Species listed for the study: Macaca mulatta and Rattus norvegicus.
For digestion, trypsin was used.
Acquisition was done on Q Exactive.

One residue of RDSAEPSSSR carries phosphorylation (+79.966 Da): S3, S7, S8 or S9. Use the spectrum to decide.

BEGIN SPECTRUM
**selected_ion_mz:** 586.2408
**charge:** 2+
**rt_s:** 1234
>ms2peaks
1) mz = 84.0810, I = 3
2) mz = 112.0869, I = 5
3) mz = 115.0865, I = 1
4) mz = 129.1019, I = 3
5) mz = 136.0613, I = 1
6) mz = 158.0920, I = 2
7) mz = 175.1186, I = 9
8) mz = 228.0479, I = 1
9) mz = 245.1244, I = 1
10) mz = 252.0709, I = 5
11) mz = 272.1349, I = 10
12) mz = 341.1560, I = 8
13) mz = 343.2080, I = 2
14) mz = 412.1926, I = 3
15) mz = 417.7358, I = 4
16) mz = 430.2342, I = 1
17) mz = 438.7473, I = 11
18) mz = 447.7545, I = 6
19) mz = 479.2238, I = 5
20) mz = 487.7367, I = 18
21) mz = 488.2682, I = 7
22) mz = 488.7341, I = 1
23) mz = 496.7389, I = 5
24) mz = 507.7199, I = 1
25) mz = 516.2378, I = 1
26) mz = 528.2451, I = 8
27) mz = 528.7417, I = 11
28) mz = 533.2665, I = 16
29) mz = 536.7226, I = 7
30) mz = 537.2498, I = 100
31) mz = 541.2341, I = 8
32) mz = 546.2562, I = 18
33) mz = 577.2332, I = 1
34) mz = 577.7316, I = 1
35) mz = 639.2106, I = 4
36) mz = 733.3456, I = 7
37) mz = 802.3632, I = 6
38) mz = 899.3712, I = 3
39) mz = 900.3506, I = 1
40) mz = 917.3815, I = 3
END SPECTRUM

The observation of y5 at 533.2665, b5 at 639.2106 and y7 at 733.3456 is consistent with S3 and inconsistent with S7. The fragment evidence, y5 at 533.2665, b5 at 639.2106 and y7 at 733.3456, agrees with S3 but not with S8. Take y5 at 533.2665, b5 at 639.2106 and y7 at 733.3456: this evidence fits S3 and not S9. The peptide is RDS[Phospho]AEPSSSR, with the modification on S3.

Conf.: very strong
Labelled peaks: imm R-NH3 = 112.0869 | y1-NH3 = 158.0920 | y1 = 175.1186 | y2-NH3 = 245.1244 | b2 = 272.1349 | b3-H3PO4 = 341.1560 | b4-H3PO4 = 412.1926 | y5-NH3 = 516.2378 | y5 = 533.2665 | precursor-H3PO4(2+) = 537.2498 | b5-H3PO4 = 541.2341 | precursor-H2O(2+) = 577.2332 | precursor-NH3(2+) = 577.7316 | b5 = 639.2106 | y7 = 733.3456 | y8-H3PO4 = 802.3632 | y8 = 900.3506